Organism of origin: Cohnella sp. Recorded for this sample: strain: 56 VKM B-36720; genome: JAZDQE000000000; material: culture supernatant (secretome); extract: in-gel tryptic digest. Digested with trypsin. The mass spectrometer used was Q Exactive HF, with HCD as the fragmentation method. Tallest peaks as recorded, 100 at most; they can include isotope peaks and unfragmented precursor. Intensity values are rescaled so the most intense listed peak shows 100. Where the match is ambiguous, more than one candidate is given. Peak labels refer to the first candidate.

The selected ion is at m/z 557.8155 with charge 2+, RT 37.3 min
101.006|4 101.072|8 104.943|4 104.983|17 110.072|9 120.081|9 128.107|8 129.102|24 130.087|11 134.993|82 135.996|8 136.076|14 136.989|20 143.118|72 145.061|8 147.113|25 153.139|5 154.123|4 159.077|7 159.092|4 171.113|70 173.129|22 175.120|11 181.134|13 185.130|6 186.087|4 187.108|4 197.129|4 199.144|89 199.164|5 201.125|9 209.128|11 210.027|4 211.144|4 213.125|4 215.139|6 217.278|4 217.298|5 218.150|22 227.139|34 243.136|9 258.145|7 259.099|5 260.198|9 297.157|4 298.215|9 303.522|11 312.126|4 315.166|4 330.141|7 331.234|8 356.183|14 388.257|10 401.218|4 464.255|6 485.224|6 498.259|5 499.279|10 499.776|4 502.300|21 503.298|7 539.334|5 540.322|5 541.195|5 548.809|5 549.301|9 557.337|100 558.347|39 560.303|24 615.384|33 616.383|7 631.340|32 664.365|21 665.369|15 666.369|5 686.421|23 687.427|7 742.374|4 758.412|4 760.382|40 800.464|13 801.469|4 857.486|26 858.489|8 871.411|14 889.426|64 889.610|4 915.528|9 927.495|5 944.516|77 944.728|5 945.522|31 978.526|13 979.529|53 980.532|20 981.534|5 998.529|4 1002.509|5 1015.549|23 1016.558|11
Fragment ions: y1 = 147.113, y2 = 218.150, y3 = 331.234, y4 = 388.257, y5 = 502.300, y6 = 615.384, y7 = 686.421, y8 = 800.464, y9 = 857.486, y10 = 944.516, y11 = 1015.549, b2 = 171.113, b3 = 258.145, b4 = 315.166, y1-H2O = 129.102, y1-NH3 = 130.087, y2-NH3 = 201.125, y10-NH3 = 927.495, y11-NH3 = 998.529, y11-H2O++ = 499.279, b4-H2O = 297.157, a2 = 143.118, prec-H2O++ = 548.809, prec-NH3++ = 549.301, int(ASGN) = 330.141, y5 13C = 503.298, y6 13C = 616.383, y7 13C = 687.427, y8 13C = 801.469, y9 13C = 858.489, y10 13C = 945.522, y11 13C = 1016.558
Rank 1: VASGNALNGLAK (80%); else VASGNAINGLAK (20%)
Mass alone cannot separate the I and L versions.
Neutral mass: 1113.616 Da